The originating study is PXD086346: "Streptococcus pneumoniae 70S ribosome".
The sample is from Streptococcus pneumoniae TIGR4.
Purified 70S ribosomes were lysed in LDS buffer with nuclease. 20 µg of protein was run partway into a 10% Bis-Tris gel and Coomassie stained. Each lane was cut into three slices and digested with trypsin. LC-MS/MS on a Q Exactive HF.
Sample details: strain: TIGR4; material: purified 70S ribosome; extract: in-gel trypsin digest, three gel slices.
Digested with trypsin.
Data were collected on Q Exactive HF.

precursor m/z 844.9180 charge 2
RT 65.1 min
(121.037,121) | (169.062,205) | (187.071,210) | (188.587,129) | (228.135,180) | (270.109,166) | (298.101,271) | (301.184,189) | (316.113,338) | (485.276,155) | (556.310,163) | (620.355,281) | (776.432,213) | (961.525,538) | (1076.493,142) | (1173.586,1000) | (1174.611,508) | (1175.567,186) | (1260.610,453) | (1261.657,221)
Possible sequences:
  EGEISPDGQGVLNFAR - highly likely
Chemical formula: C72H113N21O26; Intensity explained: 68%; Bond coverage: 7 of 15; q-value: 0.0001; Protein match: Proline--tRNA ligase (proS, Q97SR1)
Annotated peaks: b2-H2O at 169.062 | b2 at 187.071 | int LN at 228.135 | int PDG at 270.109 | b3-H2O at 298.101 | b3 at 316.113 | y5 at 620.355 | y7 at 776.432 | y9 at 961.525 | y11 at 1173.586 | y12 at 1260.610